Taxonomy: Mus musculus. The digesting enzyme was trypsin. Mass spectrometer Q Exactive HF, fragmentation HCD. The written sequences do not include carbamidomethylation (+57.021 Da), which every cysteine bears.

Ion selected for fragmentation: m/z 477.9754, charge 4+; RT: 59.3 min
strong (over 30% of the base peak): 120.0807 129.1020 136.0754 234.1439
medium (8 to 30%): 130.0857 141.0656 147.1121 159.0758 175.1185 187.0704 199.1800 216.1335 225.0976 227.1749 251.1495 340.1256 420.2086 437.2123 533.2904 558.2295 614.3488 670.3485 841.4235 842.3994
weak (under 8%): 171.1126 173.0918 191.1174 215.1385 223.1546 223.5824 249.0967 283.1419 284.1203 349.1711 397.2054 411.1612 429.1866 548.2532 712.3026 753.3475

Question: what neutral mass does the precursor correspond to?
1907.872 Da, found by subtracting 1.00728 from the m/z and multiplying the difference by 4.

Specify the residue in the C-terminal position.
Lysine, i.e. K.

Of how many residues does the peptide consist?
17 amino acid residues.

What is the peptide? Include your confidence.
AN(deam)SHFATAFYQHLADSK [95%]

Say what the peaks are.
147.11,y1 +K
234.14,y2 +S
349.17,y3 +D
420.21,y4 +A
533.29,y5 +L
670.35,y6 +H
187.07,b2 +AN(deam)
411.16,b4 +SH
558.23,b5 +F
129.10,y1-H2O
130.09,y1-NH3
216.13,y2-H2O
712.30,b7-H2O
159.08,a2
173.09,internal-AT
223.15,internal-HL-CO
225.10,internal-SH
251.15,internal-HL
340.13,internal-N(deam)SH
429.19,internal-YQH
437.21,internal-HLAD
120.08,imm F
136.08,imm Y

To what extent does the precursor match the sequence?
Calculated m/z 477.9773 implies an error of -4.0 ppm.

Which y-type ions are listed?
y1, y2, y3, y4, y5 and y6.

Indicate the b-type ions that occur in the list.
b2, b4 and b5.